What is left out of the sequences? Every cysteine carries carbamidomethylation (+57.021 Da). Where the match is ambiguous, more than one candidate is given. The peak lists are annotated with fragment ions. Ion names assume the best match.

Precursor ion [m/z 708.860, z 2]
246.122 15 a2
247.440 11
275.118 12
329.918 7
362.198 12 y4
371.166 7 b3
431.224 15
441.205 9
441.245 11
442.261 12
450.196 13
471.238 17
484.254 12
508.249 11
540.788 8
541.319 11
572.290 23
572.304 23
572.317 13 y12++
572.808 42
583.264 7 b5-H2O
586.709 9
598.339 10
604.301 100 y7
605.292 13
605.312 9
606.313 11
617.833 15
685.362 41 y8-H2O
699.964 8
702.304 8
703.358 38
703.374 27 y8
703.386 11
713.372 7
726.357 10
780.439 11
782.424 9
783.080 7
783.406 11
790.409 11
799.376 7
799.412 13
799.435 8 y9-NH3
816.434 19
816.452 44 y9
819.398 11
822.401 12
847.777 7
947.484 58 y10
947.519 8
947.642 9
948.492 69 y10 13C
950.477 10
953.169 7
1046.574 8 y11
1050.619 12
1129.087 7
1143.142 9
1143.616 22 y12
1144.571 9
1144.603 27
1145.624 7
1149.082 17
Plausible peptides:
1. SWPVMLVGNAGTGK, probability 99%
Mods: none
Theoretical neutral mass: 1415.7231 Da
Matched intensity: 41%
Cleavages seen: 7 of 13
Order not fixed by the main ion series: S1-W2, G8-A10, G11-K14

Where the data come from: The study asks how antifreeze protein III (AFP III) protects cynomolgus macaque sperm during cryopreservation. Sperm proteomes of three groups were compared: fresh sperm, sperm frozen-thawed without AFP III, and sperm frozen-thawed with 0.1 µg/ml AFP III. Recorded for this sample: organism: Macaca fascicularis; material: sperm. Proteins were cut into peptides with trypsin. The spectra were recorded on timsTOF Pro.